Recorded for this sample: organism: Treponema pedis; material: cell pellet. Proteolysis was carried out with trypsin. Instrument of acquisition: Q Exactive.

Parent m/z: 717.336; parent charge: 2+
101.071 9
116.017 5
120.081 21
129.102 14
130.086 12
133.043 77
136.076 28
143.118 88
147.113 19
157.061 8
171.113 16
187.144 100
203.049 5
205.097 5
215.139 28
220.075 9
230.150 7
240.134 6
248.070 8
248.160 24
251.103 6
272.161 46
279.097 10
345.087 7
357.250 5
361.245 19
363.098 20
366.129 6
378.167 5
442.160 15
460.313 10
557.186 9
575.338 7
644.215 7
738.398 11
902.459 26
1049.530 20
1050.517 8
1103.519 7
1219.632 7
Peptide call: GIC[Carbamidomethyl]SDYYDVITK [99%]
Modifications: carbamidomethylation on C3
Formula: C63H96N14O22S
Calculated monoisotopic mass: 1432.6544 Da
Explained intensity: 54%
Bond coverage: 8 of 11
Observed mass: 1432.657 Da
Order not fixed by the main ion series: G1-I2, S4-Y6
Ions assigned:
ion	m/z
y1-H2O	129.102
y1-NH3	130.086
Imm-C(cam)	133.043
Imm-Y	136.076
a2	143.118
y1	147.113
b2	171.113
y2-H2O	230.150
y2	248.160
internal-C[Carbamidomethyl]SD-H2O	345.087
y3	361.245
internal-C[Carbamidomethyl]SD	363.098
internal-SDY	366.129
internal-YDV	378.167
internal-DYY	442.160
y4	460.313
internal-DYYD	557.186
y5	575.338
y6	738.398
y9	1103.519
Likely also present: TIGIFGAEQQEIK [z=2] - b2 215.139, b3 272.161, y8 902.459, y9 1049.530, y11 1219.632